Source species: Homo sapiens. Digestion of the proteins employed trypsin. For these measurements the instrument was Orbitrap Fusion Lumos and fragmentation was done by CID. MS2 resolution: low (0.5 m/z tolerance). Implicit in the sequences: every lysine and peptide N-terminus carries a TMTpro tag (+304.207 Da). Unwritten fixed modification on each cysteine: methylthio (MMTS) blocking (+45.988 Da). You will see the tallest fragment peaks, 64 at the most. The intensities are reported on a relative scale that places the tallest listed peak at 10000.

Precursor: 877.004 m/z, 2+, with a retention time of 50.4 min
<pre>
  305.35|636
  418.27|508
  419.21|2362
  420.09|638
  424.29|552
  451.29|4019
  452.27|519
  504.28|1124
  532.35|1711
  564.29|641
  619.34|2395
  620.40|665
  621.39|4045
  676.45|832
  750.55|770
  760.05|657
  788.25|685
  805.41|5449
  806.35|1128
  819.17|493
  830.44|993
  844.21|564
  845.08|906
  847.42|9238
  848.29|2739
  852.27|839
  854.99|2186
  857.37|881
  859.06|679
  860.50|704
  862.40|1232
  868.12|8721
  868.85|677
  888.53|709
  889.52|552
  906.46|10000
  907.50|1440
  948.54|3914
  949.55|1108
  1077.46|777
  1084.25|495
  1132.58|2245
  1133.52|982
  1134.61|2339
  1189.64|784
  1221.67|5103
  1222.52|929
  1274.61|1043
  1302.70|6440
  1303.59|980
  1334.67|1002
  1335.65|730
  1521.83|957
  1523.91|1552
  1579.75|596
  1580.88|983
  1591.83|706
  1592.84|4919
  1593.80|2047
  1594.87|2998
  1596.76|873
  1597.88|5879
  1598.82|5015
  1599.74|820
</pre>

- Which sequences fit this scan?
  NISGETPEGIK [very strong, 99%]

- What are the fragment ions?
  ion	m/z
y1	451.29
y2	564.29
y3	621.39
y4	750.55
y5	847.42
y5²⁺	424.29
y6	948.54
y7	1077.46
y8	1134.61
y9	1221.67
y10	1334.67
b1	419.21
b2	532.35
b3	619.34
b4	676.45
b5	805.41
b6	906.46
b8	1132.58
b9	1189.64
b10	1302.70
y5-NH3	830.44
b5-NH3	788.25
b6-H2O	888.53
a2	504.28
parent-H2O²⁺	868.12
b1 M+1	420.09
y1 M+1	452.27
b3 M+1	620.40
b5 M+1	806.35
y5 M+1	848.29
b6 M+1	907.50
y6 M+1	949.55
b8 M+1	1133.52
y9 M+1	1222.52
b10 M+1	1303.59
y10 M+1	1335.65

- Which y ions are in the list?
  y1, y2, y3, y4, y5, y6, y7, y8, y9 and y10.